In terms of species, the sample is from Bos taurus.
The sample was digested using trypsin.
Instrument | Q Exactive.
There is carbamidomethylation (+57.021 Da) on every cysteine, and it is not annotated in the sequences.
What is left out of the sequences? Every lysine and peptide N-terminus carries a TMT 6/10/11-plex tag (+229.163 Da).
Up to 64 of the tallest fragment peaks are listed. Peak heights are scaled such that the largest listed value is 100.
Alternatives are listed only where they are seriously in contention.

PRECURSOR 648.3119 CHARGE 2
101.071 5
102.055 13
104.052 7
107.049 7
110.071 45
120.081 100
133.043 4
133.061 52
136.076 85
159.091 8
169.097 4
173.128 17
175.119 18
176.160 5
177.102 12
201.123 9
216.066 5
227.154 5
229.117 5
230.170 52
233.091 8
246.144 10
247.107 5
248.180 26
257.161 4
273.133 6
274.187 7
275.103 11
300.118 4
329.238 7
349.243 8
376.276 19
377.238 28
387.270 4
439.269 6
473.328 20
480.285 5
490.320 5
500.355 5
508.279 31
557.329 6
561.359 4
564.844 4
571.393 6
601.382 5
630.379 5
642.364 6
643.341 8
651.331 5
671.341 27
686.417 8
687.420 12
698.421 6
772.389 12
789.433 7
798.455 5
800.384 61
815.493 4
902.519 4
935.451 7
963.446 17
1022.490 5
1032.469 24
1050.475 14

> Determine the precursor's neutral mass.
1294.609 Da, i.e. (m/z − 1.00728) × 2.

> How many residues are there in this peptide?
The peptide has 8 residues.

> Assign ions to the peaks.
133.061,y_1 +N
246.144,y_2 +I
377.238,b_1 +F
508.279,b_2 +M
671.341,b_3 +Y
800.384,b_4 +E
963.446,b_5 +Y
1050.475,b_6 +S
229.117,y_2-NH3
1032.469,b_6-H2O
349.243,a_1
480.285,a_2
643.341,a_3
772.389,a_4
935.451,a_5
1022.490,a_6
173.128,int SI-CO
201.123,int SI
102.055,imm(E)
104.052,imm(M)
120.081,imm(F)
136.076,imm(Y)
230.170,cleaved tag

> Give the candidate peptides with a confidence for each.
* FMYEYSIN (99%)